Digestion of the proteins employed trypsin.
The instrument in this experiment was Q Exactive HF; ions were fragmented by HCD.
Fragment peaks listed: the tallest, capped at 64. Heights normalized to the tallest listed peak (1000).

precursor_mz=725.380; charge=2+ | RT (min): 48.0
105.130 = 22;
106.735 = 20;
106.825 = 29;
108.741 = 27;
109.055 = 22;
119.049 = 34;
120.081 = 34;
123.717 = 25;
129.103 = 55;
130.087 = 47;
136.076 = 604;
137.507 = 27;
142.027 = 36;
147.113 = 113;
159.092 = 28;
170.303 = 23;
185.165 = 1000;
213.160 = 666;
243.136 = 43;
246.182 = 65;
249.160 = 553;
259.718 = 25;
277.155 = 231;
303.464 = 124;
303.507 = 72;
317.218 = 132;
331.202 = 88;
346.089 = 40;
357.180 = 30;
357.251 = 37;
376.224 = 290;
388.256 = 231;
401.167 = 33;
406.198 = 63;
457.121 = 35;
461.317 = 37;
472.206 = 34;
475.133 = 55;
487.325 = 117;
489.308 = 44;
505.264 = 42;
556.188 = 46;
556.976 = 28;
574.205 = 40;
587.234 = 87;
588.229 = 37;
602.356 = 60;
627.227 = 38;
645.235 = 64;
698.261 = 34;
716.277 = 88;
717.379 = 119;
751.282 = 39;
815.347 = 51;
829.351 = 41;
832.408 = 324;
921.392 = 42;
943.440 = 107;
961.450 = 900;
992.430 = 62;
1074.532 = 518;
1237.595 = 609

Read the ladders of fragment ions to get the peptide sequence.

Precursor (2+) at m/z 725.380: neutral mass 1448.745 Da.

The y ladder begins at 19.018 (water plus a proton) and is read from the C-terminus:
y1 147.113: +128.095 = K
y2 246.182: +99.069 = V
y3 317.218: +71.036 = A
y4 388.256: +71.038 = A
y5 487.325: +99.069 = V
y6 602.356: +115.031 = D
y7 717.379: +115.023 = D
y8 832.408: +115.029 = D
y9 961.450: +129.042 = E
y10 1074.532: +113.082 = L/I
y11 1237.595: +163.063 = Y
Mass difference, last y ion to MH+: 212.16 = a gap that fits L/I + V (order open)

b series | from N-terminus | start H+ (1.007):
b2 213.160: +212.153 = a gap that fits L/I + V (order open)
b3 376.224: +163.064 = Y
b4 489.308: +113.084 = L/I

These steps get as far as <212.153>YLEDDDVAAVK, leaving the gaps open. Read L as L or I.

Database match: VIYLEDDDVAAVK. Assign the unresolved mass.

212.153 = VI (calculated 212.152)
Peptide mass: 1448.740 Da (calculated).

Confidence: high, 99%
Matched peaks: a2 at 185.165; y9 at 961.450; b2 at 213.160; y11 at 1237.595; imm(Y) at 136.076; int. IY-28 at 249.160; y10 at 1074.532; y8 at 832.408; b3 at 376.224; int. IY at 277.155; y4 at 388.256; y3 at 317.218; y7 at 717.379; y5 at 487.325; y1 at 147.113; y9-18 at 943.440; y2 at 246.182; int. YLE at 406.198; y6 at 602.356; int. EDDD at 475.133; y1-18 at 129.103; y1-17 at 130.087; b4 at 489.308; int. LE at 243.136; int. DDD at 346.089; a4 at 461.317; int. DDVA at 401.167; int. DVAA at 357.180